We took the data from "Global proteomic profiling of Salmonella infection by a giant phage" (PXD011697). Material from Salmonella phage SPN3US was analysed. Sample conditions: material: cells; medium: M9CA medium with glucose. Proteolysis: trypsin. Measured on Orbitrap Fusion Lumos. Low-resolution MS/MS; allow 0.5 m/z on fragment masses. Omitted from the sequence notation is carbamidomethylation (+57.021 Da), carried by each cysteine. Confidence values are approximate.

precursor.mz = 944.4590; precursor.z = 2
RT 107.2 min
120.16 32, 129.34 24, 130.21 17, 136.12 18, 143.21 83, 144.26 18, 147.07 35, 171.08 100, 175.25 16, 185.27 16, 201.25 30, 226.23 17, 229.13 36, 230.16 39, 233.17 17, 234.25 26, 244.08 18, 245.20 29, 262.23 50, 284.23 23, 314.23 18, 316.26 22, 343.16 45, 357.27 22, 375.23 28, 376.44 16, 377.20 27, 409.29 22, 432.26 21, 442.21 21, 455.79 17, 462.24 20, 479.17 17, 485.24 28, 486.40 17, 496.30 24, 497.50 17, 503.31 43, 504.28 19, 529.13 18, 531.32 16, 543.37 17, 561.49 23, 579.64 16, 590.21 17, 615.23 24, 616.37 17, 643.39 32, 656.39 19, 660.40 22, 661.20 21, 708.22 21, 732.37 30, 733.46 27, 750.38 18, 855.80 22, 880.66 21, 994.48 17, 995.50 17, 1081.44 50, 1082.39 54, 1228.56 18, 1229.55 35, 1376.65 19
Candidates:
1. AVLDNFFSDFTQQLDK (99%)
Theoretical neutral mass: 1886.9050 Da; Matched intensity: 42%; Order not fixed by the main ion series: A1-V2, D4-F6, D9-F10, T11-Q12
Matched peaks: 120.16: immonium F, 143.21: a2, 147.07: y1, 171.08: b2, 244.08: y2-18, 245.20: y2-17, 262.23: y2, 284.23: b3, 357.27: y3-18, 375.23: y3, 485.24: a5 or y4-18, 496.30: b5-17, 503.31: y4, 504.28: y4 isotope, 643.39: b6-17, 660.40: b6, 732.37: y6, 994.48: y8, 1081.44: y9, 1228.56: y10